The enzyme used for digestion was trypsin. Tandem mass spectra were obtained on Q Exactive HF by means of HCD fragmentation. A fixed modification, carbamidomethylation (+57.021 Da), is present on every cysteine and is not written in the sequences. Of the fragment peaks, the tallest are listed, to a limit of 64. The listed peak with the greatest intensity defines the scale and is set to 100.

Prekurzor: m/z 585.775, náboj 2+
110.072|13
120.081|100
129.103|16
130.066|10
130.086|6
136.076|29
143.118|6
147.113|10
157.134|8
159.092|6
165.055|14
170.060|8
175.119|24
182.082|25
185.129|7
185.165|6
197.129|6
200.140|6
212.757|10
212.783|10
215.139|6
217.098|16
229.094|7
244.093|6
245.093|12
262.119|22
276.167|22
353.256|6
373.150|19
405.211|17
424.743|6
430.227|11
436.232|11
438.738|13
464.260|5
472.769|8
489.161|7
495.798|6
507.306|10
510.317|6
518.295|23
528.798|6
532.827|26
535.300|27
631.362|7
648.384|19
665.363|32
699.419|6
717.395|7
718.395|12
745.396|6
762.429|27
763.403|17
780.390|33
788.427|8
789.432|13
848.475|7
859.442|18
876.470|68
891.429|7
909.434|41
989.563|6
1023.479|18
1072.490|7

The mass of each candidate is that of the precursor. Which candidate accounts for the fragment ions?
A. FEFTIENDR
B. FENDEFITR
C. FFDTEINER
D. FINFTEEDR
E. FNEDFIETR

E, namely FNEDFIETR. In terms of matched b and y ions, the counts are 2 for A, 5 for B, 2 for C, 2 for D and 9 for E.

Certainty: 99%
Ions assigned: y1 (175.119), y2 (276.167), y3 (405.211), y4 (518.295), y5 (665.363), y6 (780.390), y7 (909.434), y8 (1023.479), b2 (262.119), y7-18 (891.429), b2-17 (245.093), b3-18 (373.150), b4-17 (489.161), imm(F) (120.081)